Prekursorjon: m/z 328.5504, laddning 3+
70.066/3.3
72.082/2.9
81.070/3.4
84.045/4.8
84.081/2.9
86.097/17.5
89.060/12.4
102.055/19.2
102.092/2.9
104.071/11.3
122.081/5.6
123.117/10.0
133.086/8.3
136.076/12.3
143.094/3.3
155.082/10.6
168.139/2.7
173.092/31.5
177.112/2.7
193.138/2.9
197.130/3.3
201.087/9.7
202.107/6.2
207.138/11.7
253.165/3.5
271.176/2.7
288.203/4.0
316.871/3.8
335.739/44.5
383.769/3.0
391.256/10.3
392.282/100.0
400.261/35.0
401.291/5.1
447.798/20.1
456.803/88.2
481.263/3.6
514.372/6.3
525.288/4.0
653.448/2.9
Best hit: AELRLLRL
P(correct): 85%
Next best: AELRILRL, probability 10%
Chemical formula: C44H82N14O11; Monoisotopic mass: 982.6287 Da; Matched intensity: 67%; Cleavages seen: 6 of 7; Stretches of unproven order: R7-L8
Fragment ions under the best match: {"392.28": "y6++", "456.80": "y7++", "335.74": "y5++", "173.09": "a2", "447.80": "y7-H2O++", "102.06": "imm E", "86.10": "imm L/I", "201.09": "b2", "514.37": "y4", "401.29": "y3", "84.05": "imm E-H2O", "288.20": "y2", "383.77": "y6-NH3++", "653.45": "y5-NH3", "271.18": "y2-NH3"}

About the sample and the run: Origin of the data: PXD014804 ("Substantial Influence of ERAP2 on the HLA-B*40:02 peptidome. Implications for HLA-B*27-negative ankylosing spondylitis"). The biological material was derived from Homo sapiens. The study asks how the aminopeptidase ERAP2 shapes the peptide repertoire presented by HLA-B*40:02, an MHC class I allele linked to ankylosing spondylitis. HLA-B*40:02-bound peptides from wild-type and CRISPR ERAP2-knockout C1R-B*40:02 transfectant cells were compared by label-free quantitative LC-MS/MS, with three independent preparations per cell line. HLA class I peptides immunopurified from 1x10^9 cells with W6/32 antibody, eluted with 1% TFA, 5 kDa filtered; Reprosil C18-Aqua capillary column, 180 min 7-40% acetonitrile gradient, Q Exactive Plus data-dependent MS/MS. Recorded for this sample: strain: HMy2.C1R transfected with HLA-B*40:02; material: B lymphoblastoid cells; extract: HLA class I-bound peptides (W6/32 immunoaffinity, acid elution). Prep note: protease digestion skipped. Fragmentation was done with HCD.